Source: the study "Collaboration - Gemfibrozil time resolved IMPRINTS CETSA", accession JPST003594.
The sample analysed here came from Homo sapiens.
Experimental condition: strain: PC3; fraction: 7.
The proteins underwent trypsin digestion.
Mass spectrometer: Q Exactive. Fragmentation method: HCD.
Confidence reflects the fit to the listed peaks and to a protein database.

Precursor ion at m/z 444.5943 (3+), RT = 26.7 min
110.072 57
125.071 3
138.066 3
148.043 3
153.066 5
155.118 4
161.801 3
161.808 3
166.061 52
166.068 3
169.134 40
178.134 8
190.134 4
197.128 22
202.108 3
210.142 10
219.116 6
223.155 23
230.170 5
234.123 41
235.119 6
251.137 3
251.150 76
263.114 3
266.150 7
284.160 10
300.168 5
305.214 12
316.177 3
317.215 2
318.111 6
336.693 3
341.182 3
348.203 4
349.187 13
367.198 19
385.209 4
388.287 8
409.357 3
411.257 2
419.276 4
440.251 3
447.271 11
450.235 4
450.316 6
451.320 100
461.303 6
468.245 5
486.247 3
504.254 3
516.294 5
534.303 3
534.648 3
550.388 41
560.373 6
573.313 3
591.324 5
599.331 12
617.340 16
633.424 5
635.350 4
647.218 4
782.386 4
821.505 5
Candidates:
* IHPVSTM[+15.9949]VK[+304.2071] (confidence 0.99)
Modified residues: oxidation on M7 and a TMTpro tag on K9
Precursor mass error: +0.5 ppm
Intensity explained: 61%
Bonds covered: 7 of 8
Source protein: L-lactate dehydrogenase B chain (LDHB, P07195)
Residues: 271-279
Species: Homo sapiens
Observed mass: 1330.761 Da
Residues the ladder does not order: I1-H2
Fragment matches: y1 (451.32); y2 (550.39); b2 (251.15); b3 (348.20); b4 (447.27); b5 (534.30); b6 (635.35); b7 (782.39); y3-CH4SO (633.42); y5-CH4SO (821.51); b5-H2O (516.29); b6-H2O (617.34); a2 (223.16); a4 (419.28); int. PV-CO (169.13); int. PV (197.13); int. HP (235.12); int. PVS-H2O (266.15); int. PVS (284.16); int. PVST (385.21); immonium H (110.07); intact tag (305.21)